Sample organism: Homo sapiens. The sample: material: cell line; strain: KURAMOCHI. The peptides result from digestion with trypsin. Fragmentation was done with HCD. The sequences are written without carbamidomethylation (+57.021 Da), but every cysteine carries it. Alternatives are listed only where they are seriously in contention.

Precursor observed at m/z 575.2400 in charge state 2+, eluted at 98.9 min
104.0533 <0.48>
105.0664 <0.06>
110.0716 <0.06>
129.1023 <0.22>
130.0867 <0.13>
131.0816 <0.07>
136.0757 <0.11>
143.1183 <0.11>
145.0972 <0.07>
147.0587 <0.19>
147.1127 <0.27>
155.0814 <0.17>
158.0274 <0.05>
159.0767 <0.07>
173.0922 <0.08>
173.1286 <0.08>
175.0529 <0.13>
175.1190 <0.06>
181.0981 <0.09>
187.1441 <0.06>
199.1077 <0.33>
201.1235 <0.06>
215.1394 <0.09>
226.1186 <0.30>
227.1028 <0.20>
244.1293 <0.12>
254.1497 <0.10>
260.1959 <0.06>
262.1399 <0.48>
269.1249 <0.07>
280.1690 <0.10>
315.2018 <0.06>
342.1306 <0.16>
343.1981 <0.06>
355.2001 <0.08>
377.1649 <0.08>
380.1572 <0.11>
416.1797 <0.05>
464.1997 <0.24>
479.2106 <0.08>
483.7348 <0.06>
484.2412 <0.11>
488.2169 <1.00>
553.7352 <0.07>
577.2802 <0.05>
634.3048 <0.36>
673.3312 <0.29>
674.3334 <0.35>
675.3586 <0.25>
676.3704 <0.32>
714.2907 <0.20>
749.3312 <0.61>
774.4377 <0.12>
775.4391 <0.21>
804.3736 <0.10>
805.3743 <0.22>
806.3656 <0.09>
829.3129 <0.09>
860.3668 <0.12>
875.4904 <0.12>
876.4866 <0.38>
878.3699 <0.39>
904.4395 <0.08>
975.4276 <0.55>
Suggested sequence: [Carbamyl]-MPEDGLSDDK
ID confidence: almost certain, 99%
Not ruled out: none in contention
Calculated monoisotopic mass: 1148.4656 Da
Precursor mass error: -0.1 ppm
Cleavages seen: 9 of 9
Protein's organism: Homo sapiens
Measured neutral mass: 1148.465 Da
Peak identities:
488.2169,y9^2+
749.3312,y7
975.4276,y9
104.0533,imm M
262.1399,y2
878.3699,y8
634.3048,y6
199.1077,internal PE-CO
147.1127,y1
464.1997,y4
129.1023,y1-H2O
227.1028,internal PE
147.0587,a1
342.1306,internal PED
175.0529,b1
130.0867,y1-NH3
244.1293,y2-H2O
860.3668,y8-H2O
377.1649,y3
479.2106,y9-H2O^2+
173.1286,internal LS-CO
201.1235,internal LS
577.2802,y5